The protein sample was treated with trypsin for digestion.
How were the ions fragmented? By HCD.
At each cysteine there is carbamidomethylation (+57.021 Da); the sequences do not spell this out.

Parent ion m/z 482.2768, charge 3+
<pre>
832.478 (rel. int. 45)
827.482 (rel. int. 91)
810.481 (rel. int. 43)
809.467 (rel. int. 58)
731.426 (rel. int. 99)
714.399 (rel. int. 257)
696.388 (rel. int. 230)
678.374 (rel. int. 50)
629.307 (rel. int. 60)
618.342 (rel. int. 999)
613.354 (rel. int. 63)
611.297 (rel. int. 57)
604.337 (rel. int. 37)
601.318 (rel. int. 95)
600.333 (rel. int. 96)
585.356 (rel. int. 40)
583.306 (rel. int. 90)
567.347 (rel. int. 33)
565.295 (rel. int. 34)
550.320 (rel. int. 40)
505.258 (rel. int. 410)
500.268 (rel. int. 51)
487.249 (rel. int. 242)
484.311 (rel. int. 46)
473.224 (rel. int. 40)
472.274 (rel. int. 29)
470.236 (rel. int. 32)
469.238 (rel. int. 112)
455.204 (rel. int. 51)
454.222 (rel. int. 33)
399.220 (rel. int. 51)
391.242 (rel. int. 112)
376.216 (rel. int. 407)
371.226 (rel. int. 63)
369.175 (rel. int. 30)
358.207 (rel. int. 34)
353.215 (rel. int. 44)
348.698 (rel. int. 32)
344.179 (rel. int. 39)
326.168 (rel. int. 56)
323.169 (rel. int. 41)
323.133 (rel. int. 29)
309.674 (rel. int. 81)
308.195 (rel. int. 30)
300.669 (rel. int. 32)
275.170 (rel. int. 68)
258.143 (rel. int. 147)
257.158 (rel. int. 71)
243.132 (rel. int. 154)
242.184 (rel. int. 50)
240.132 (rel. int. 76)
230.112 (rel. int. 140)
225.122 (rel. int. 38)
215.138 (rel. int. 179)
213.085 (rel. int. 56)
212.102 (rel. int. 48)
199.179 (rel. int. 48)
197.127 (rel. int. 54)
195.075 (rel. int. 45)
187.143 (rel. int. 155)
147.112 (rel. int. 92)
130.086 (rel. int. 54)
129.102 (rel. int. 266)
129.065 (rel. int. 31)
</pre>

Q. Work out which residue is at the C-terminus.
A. K, lysine.

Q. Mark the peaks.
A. y(1) at 147.11; y(2) at 275.17; y(3) at 376.22; y(4) at 505.26; y(5) at 618.34; y(5)²⁺ at 309.67; y(6) at 731.43; y(7) at 832.48; b(2) at 242.18; b(3) at 371.23; b(4) at 484.31; b(5) at 613.35; b(6) at 714.40; b(7) at 827.48; y(1)-H2O at 129.10; y(1)-NH3 at 130.09; y(2)-H2O at 257.16; y(2)-NH3 at 258.14; y(3)-H2O at 358.21; y(4)-H2O at 487.25; y(5)-H2O at 600.33; y(5)-NH3 at 601.32; y(5)-H2O²⁺ at 300.67; b(3)-H2O at 353.22; b(6)-H2O at 696.39; b(6)-H2O²⁺ at 348.70; b(7)-H2O at 809.47; a(5) at 585.36; internal-TI-CO at 187.14; internal-TI-H2O at 197.13; internal-TQ-H2O at 212.10; internal-TI at 215.14; internal-EL-H2O at 225.12; internal-TQ at 230.11; internal-EL at 243.13; internal-LET-H2O at 326.17; internal-LET at 344.18; internal-ELET at 473.22; internal-KELE at 500.27

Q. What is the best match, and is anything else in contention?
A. {"IKELETILETQK": "99%"}

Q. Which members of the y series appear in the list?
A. y1, y2, y3, y4, y5, y6 and y7.

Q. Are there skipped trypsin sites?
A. No cut occurred after K2, so the count is 1.